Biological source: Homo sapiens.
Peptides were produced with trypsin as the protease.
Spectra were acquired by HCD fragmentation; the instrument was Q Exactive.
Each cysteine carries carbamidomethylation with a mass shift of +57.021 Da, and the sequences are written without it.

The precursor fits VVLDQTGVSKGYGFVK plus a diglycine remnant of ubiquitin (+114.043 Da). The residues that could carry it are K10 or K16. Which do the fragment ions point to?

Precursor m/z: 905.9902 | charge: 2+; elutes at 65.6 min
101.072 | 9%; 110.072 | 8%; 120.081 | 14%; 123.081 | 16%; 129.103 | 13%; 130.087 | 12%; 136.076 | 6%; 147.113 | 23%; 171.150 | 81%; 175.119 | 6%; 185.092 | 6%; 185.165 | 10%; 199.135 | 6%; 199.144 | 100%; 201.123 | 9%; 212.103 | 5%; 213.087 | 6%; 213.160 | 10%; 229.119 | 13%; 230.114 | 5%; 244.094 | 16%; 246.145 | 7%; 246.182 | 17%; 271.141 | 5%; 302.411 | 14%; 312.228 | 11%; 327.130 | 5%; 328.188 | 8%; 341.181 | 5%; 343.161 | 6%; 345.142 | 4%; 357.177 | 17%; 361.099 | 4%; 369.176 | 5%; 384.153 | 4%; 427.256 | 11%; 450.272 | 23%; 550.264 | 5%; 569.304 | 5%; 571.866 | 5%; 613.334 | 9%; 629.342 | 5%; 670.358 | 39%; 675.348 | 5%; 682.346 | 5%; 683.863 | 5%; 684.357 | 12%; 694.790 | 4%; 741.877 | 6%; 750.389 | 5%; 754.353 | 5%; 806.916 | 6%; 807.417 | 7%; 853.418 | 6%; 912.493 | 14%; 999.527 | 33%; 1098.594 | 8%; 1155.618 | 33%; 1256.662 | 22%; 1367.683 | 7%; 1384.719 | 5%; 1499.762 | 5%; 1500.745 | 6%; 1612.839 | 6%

The site of modification is K10; the peptide is VVLDQTGVSK[GG]GYGFVK. A modification at K10 accounts for y1 at 147.113, y4 at 450.272 and y6 at 670.358, whereas one at K16 does not.

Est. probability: 0.99
Peak labels: 147.113 -> y1 | 246.182 -> y2 | 450.272 -> y4 | 613.334 -> y5 | 670.358 -> y6 | 912.493 -> y7 | 999.527 -> y8 | 1098.594 -> y9 | 1155.618 -> y10 | 1256.662 -> y11 | 1384.719 -> y12 | 1499.762 -> y13 | 1612.839 -> y14 | 806.916 -> y14^2 | 199.144 -> b2 | 312.228 -> b3 | 427.256 -> b4 | 129.103 -> y1-H2O | 130.087 -> y1-NH3 | 569.304 -> y10-H2O^2 | 683.863 -> y12-H2O^2 | 684.357 -> y12-NH3^2 | 171.150 -> a2 | 185.165 -> internal-VL-CO | 201.123 -> internal-LD-CO | 212.103 -> internal-QT-H2O | 213.160 -> internal-VL | 229.119 -> internal-LD | 230.114 -> internal-QT | 244.094 -> internal-DQ | 327.130 -> internal-DQT-H2O | 328.188 -> internal-VLD | 345.142 -> internal-DQT | 357.177 -> internal-LDQ | 550.264 -> internal-SK[GG]GY | 101.072 -> imm Q | 120.081 -> imm F | 136.076 -> imm Y | 807.417 -> y14^2+i